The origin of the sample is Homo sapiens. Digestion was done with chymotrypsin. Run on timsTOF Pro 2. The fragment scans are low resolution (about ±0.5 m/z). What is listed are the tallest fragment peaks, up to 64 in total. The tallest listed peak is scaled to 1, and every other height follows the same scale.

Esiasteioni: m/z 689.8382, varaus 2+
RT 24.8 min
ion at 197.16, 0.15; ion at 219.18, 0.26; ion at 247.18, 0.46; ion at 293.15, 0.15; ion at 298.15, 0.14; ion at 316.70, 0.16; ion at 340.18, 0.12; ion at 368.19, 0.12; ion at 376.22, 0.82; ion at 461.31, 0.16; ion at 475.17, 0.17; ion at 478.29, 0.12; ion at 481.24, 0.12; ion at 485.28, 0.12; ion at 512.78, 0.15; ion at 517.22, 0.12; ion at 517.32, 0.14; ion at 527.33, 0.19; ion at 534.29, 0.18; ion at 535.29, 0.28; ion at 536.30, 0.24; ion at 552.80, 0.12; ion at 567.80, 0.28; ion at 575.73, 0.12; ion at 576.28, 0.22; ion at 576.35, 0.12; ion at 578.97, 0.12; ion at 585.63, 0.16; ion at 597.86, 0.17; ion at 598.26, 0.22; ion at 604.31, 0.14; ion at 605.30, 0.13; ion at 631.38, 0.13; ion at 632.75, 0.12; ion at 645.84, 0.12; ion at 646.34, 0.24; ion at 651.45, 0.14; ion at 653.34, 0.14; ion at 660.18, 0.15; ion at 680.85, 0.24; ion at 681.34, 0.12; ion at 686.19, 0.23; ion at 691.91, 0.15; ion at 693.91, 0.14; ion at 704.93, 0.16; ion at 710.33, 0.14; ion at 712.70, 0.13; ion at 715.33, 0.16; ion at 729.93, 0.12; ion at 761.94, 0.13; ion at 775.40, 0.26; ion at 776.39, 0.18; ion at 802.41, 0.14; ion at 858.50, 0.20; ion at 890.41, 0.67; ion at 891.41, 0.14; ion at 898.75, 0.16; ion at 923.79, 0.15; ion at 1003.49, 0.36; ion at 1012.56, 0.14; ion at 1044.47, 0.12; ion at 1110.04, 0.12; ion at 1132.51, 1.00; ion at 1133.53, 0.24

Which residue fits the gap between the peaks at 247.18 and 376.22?
The two peaks differ by 129.04; this matches glutamate (E), residue mass 129.04.

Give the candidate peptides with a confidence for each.
FVELDEEEVKAA
Conf.: very high, 99%
Alternative assignments: none close

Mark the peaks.
219.18: a2
247.18: b2
376.22: b3
461.31: a4
517.32: y5
576.28: a5
604.31: b5
646.34: y6
680.85: prec-H2O++
715.33: b6-H2O
775.40: y7
890.41: y8
891.41: y8 M+1
1003.49: y9
1132.51: y10
1133.53: y10 M+1

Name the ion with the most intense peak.
The ion y10 gives the peak at m/z 1132.51; it corresponds to the last 10 residues (ELDEEEVKAA), charge 1+.

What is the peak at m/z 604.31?
m/z 604.31, ion b5, the first 5 residues (FVELD), charge 1+.

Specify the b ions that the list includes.
b2, b3 and b5.